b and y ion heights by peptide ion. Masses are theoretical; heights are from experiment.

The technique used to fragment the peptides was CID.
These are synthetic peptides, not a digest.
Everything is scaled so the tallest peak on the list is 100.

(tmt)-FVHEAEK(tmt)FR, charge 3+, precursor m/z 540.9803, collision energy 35
175.119 7 = y1
307.187 8 = b3++
340.226 23 = y3++
371.708 14 = b4++
377.239 10 = b1
404.748 3 = y4++
407.226 10 = b5++
440.266 100 = y5++
471.748 10 = b6++
476.307 21 = b2
504.787 26 = y6++
573.317 15 = y7++
613.366 12 = b3
622.851 16 = y8++
650.377 14 = b7++
679.445 3 = y3
723.911 40 = b8++
742.409 29 = b4
808.488 1 = y4
879.525 3 = y5
942.488 5 = b6
1008.568 1 = y6

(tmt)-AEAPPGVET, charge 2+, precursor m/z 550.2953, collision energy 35
249.108 25 = y2
348.177 1 = y3
430.250 3 = b2
501.287 30 = b3
502.251 7 = y5
598.340 4 = b4
599.304 24 = y6
670.341 3 = y7
752.414 8 = b6
851.482 100 = b7
980.525 2 = b8

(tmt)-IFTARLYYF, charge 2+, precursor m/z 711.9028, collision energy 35
329.150 10 = y2
343.254 25 = b1
409.758 27 = b5++
466.300 8 = b6++
467.245 1 = y7++
490.323 13 = b2
492.213 2 = y3
547.832 56 = b7++
591.370 10 = b3
605.297 1 = y4
629.363 100 = b8++
662.407 9 = b4
761.398 3 = y5
818.509 3 = b5
832.435 7 = y6
931.593 2 = b6
933.483 17 = y7
1080.551 63 = y8
1094.656 10 = b7
1257.719 3 = b8

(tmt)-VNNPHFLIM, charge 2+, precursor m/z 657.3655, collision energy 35
329.239 2 = b1
396.222 22 = b5++
469.756 52 = b6++
493.250 4 = y8++
523.295 1 = y4
526.298 100 = b7++
557.324 6 = b3
582.840 78 = b8++
757.407 2 = y6
791.436 7 = b5
938.505 2 = b6
985.492 2 = y8

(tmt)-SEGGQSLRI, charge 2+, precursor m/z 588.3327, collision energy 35
446.245 50 = b2
522.785 100 = b8++
560.288 12 = b4
688.346 38 = b5
730.421 62 = y7
775.378 50 = b6
859.463 25 = y8
888.462 38 = b7

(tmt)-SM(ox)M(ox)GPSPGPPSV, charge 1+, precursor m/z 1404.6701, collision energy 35
399.224 2 = y4
464.238 5 = b2
553.298 28 = y6
611.273 9 = b3
668.294 9 = b4
737.383 16 = y8
794.404 24 = y9
852.379 99 = b6
941.440 16 = y10
949.432 3 = b7
1006.453 100 = b8
1088.475 14 = y11
1103.506 8 = b9
1200.559 1 = b10
1287.591 39 = b11

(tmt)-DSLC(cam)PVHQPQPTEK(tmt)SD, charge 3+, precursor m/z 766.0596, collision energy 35
345.197 3 = b1
432.229 2 = b2
453.243 6 = y6++
517.272 2 = y7++
519.766 33 = b7++
545.313 4 = b3
565.798 17 = y8++
578.335 7 = y3
583.795 94 = b8++
629.827 3 = y9++
632.321 3 = b9++
696.351 25 = b10++
698.357 16 = y10++
705.344 22 = b4
707.377 13 = y4
744.877 6 = b11++
747.891 3 = y11++
795.401 1 = b12++
796.418 3 = y12++
802.397 2 = b5
808.425 2 = y5
859.922 4 = b13++
876.433 2 = y13++
901.465 44 = b6
905.478 46 = y6
976.491 4 = y15++
1033.536 4 = y7
1038.524 19 = b7
1130.589 100 = y8
1166.583 16 = b8
1258.648 3 = y9
1395.707 2 = y10

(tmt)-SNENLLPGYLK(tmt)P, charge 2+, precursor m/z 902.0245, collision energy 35
431.245 2 = b2
473.328 10 = y2
560.288 5 = b3
586.413 4 = y3
674.331 22 = b4
743.927 2 = y11++
749.476 4 = y4
787.415 66 = b5
806.497 7 = y5
844.493 100 = b11++
903.550 1 = y6
997.552 1 = b7
1016.634 10 = y7
1054.573 2 = b8
1129.718 4 = y8
1217.636 5 = b9
1243.761 3 = y9
1330.720 8 = b10
1372.804 1 = y10

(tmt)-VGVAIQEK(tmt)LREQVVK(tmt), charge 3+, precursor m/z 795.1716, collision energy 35
329.239 10 = b1
376.276 27 = y1
386.260 12 = b2
416.260 1 = y5++
475.344 8 = y2
485.328 17 = b3
494.311 4 = y6++
550.853 5 = y7++
556.366 17 = b4
574.413 6 = y3
642.408 9 = b8++
669.450 12 = b5
698.950 5 = b9++
702.471 17 = y4
729.482 47 = y8++
777.001 37 = b10++
797.508 2 = b6
831.514 12 = y5
841.522 11 = b11++
858.033 12 = y10++
905.551 22 = b12++
914.575 17 = y11++
926.551 14 = b7
950.093 37 = y12++
955.085 15 = b13++
987.615 6 = y6
999.627 15 = y13++
1004.620 18 = b14++
1028.138 100 = y14++
1100.699 4 = y7
1283.809 3 = b8
1396.893 4 = b9
1682.036 1 = b11
1899.179 1 = y12

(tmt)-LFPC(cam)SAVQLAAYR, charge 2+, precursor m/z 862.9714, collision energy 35
338.182 1 = y2
343.254 28 = b1
409.219 2 = y3
446.256 1 = y8++
480.257 3 = y4
489.772 2 = y9++
490.323 37 = b2
593.341 3 = y5
618.314 2 = y11++
691.848 4 = y12++
721.399 6 = y6
747.406 3 = b4
820.468 6 = y7
834.438 5 = b5
891.505 5 = y8
905.475 10 = b6
978.537 8 = y9
1004.544 8 = b7
1132.602 8 = b8
1138.567 6 = y10
1235.620 100 = y11
1245.686 4 = b9
1316.723 5 = b10
1382.688 36 = y12
1387.760 4 = b11
1550.824 3 = b12

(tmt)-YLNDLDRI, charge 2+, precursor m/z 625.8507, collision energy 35
288.203 32 = y2
393.234 10 = b1
403.230 16 = y3
506.318 10 = b2
516.314 65 = y4
560.303 32 = b7++
620.361 3 = b3
735.387 100 = b4
745.384 6 = y6
848.472 13 = b5
858.468 10 = y7
963.498 55 = b6

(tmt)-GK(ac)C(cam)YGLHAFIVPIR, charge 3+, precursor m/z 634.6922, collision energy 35
385.256 14 = y3
457.297 4 = b2
475.752 1 = b6++
476.790 9 = y8++
484.324 22 = y4
544.281 56 = b7++
561.843 1 = y10++
579.800 36 = b8++
597.408 36 = y5
617.328 5 = b3
643.374 2 = y11++
653.334 28 = b9++
709.876 21 = b10++
744.477 100 = y6
759.410 14 = b11++
780.391 6 = b4
807.937 2 = b12++
815.514 92 = y7
837.413 35 = b5
864.479 4 = b13++
950.497 86 = b6
952.573 30 = y8
1065.657 1 = y9
1122.678 2 = y10

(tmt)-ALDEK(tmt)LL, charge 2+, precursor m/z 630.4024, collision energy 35
301.207 20 = b1
414.291 14 = b2
480.302 2 = y6++
508.313 47 = b5++
529.318 100 = b3
564.855 69 = b6++
602.444 29 = y3
658.361 15 = b4
731.486 87 = y4
846.513 22 = y5
959.597 23 = y6

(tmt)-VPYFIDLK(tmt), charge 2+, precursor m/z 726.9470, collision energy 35
329.239 32 = b1
376.276 5 = y1
489.360 27 = y2
562.831 5 = y7++
589.355 3 = b3
604.387 8 = y3
717.471 8 = y4
736.423 2 = b4
849.507 3 = b5
864.539 6 = y5
964.534 21 = b6
1027.603 2 = y6
1077.618 2 = b7
1124.655 100 = y7